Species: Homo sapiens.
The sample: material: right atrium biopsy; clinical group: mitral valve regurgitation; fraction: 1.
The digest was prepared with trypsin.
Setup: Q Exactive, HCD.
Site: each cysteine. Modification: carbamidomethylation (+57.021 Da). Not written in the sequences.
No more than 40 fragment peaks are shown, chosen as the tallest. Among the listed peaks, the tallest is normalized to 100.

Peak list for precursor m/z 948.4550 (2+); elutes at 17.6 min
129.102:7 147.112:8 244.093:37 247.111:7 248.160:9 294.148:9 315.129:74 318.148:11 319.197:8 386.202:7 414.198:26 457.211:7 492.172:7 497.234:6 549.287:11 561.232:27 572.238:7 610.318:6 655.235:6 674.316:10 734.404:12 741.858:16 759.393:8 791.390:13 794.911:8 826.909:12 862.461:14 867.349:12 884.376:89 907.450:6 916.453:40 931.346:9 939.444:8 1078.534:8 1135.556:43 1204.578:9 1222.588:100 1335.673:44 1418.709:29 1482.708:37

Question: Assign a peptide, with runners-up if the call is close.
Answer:
#1 DQAVM[Oxidation]ISGESGAGKTEATK - 99%

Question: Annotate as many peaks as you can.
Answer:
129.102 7 y1-H2O
147.112 8 y1
244.093 37 b2
247.111 7 internal VM[Oxidation]
248.160 9 y2
294.148 9 unassigned
315.129 74 b3
318.148 11 internal AVM[Oxidation]
319.197 8 y3
386.202 7 a4
414.198 26 b4
457.211 7 unassigned
492.172 7 unassigned
497.234 6 b5-CH4SO
549.287 11 y5
561.232 27 b5
572.238 7 unassigned
610.318 6 b6-CH4SO
655.235 6 unassigned
674.316 10 b6
734.404 12 y7
741.858 16 y15++
759.393 8 y16-CH4SO++
791.390 13 y16++
794.911 8 y17-CH4SO++
826.909 12 y17++
862.461 14 y9
867.349 12 unassigned
884.376 89 unassigned
907.450 6 unassigned
916.453 40 parent-CH4SO++
931.346 9 unassigned
939.444 8 parent-H2O++
1078.534 8 y11
1135.556 43 y12
1204.578 9 y13-H2O
1222.588 100 y13
1335.673 44 y14
1418.709 29 y15-CH4SO
1482.708 37 y15

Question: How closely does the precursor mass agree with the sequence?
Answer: Taking 948.4544 as the calculated m/z, the error equals +0.6 ppm.

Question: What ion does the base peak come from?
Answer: m/z 1222.588 represents y13, namely the last 13 residues (SGESGAGKTEATK), charge 1+.

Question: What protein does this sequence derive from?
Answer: Unconventional myosin-Ic (MYO1C, O00159), residues 133 to 151.

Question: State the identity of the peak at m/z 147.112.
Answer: The peak at m/z 147.112 is y1: the last residue (K), charge 1+.